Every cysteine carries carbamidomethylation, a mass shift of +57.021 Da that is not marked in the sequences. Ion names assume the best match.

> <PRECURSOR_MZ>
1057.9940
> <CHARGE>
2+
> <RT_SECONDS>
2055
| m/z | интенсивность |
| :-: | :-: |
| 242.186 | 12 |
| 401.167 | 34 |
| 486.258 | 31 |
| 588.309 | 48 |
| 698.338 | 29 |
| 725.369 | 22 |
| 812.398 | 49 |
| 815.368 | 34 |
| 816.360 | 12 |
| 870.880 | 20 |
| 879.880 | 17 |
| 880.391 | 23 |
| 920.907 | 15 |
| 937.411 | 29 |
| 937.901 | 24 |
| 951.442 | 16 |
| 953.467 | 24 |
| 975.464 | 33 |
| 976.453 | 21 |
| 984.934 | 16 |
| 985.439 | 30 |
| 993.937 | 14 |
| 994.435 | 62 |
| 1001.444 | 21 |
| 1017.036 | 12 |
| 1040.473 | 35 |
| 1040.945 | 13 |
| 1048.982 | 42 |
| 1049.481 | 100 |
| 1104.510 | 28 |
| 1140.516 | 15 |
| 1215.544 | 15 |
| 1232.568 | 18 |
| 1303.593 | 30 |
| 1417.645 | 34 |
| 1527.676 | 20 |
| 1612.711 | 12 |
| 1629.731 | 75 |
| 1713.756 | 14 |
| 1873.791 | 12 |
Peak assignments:
* 588.309 = y5
* 725.369 = y6 +H
* 812.398 = y7 +S
* 975.464 = y8 +Y
* 1104.510 = y9 +E
* 1232.568 = y10 +Q
* 1417.645 = y12 +NA
* 1629.731 = y14 +PD
* 815.368 = y14(2+)
* 879.880 = y15(2+) +E
* 1873.791 = y16 +D
* 937.411 = y16(2+)
* 1001.444 = y17(2+) +K
* 242.186 = b2 +IK
* 486.258 = b4 +DE
* 698.338 = b6 +PD
* 1140.516 = b10
* 1303.593 = b11 +Y
* 1527.676 = b13 +SH
* 920.907 = b16(2+) +GQQ
* 984.934 = b17(2+) +Q
* 1215.544 = y10-NH3
* 1612.711 = y14-NH3
* 870.880 = y15-H2O(2+)
* 994.435 = b9-NH3
* 1048.982 = precursor-H2O(2+)
* 1049.481 = precursor-NH3(2+)
* 985.439 = b17(2+) 13C
Putative peptide: IKDEPDNAQEYSHGQQQK
Estimated probability: 0.99
Modified residues: none
Formula: C88H135N27O34

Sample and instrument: Biological source: Homo sapiens. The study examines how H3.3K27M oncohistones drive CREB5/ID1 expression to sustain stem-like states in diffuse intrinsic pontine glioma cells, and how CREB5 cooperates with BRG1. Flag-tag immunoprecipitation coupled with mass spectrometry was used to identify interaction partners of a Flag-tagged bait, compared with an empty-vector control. Recorded for this sample: material: anti-Flag immunoprecipitate from whole-cell lysate; extract: Flag affinity pull-down, SDS-PAGE gel bands. Digestion protease: trypsin. Instrument and fragmentation method: Q Exactive HF, HCD.